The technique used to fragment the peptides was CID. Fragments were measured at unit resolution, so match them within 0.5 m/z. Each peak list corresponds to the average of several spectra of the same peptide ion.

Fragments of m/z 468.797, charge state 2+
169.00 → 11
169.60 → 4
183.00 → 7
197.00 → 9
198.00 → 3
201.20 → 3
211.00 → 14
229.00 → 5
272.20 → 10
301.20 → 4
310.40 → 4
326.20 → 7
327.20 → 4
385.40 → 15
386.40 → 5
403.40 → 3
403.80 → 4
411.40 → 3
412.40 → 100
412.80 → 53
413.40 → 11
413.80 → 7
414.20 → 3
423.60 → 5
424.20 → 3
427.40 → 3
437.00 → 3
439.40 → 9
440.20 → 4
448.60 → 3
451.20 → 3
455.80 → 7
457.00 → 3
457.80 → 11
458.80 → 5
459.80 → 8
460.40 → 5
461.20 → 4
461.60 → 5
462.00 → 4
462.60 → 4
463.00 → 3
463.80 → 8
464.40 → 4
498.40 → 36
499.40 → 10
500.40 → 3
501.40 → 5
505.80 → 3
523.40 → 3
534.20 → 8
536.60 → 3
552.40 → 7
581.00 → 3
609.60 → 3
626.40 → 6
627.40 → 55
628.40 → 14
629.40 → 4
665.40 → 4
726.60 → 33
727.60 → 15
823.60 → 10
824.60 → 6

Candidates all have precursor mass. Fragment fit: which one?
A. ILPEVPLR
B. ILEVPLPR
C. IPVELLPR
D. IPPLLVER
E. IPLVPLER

Answer C: IPVELLPR.

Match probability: 0.99
Fragment assignments:
m/z 412.40: y7++
m/z 627.40: y5+
m/z 498.40: y4+
m/z 726.60: y6+
m/z 727.60: y6+ iso1
m/z 385.40: y3+
m/z 628.40: y5+ iso1
m/z 823.60: y7+
m/z 272.20: y2+
m/z 499.40: y4+ iso1
m/z 439.40: b4+
m/z 459.80: prec-H2O++
m/z 552.40: b5+
m/z 824.60: y7+ iso1
m/z 386.40: y3+ iso1
m/z 665.40: b6+
m/z 310.40: b3+